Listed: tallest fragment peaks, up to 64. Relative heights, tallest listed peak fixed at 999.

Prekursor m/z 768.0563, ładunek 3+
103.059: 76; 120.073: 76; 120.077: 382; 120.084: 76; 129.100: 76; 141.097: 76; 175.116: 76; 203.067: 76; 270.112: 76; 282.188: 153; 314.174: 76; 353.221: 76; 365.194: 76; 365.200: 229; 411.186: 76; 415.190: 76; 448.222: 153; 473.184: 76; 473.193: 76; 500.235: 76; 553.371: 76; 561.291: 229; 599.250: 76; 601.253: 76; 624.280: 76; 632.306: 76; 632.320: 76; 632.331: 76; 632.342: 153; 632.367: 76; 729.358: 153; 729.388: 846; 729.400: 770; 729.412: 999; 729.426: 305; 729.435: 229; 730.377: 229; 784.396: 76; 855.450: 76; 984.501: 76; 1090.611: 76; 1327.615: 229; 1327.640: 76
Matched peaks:
- 120.084: Imm-F
- 175.116: y1
- 314.174: int(AEL)
- 353.221: int(PALA)
- 365.200: y7^2+
- 448.222: y4
- 561.291: y5
- 632.331: y6
- 729.388: y7
- 784.396: b9
- 1327.615: b14
Top candidate: AAAVGDLEGAELDDFVPALASDR, probable, 90%
Mods: none
Elemental formula: C99H156N26O37
Intensity explained: 29%
Protein match: 30S ribosomal protein 3, chloroplastic (CHLRE_02g083950v5, A8I8A3)
Position in protein: 128-150
Species: Chlamydomonas reinhardtii
Order not shown by the fragments: A1-G9, A10-D14, F15-V16, A20-D22

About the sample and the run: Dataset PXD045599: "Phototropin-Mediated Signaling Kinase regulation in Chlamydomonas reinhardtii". The origin of the sample is Chlamydomonas reinhardtii. Enzyme used for proteolysis: trypsin. The spectra were recorded on TripleTOF 5600.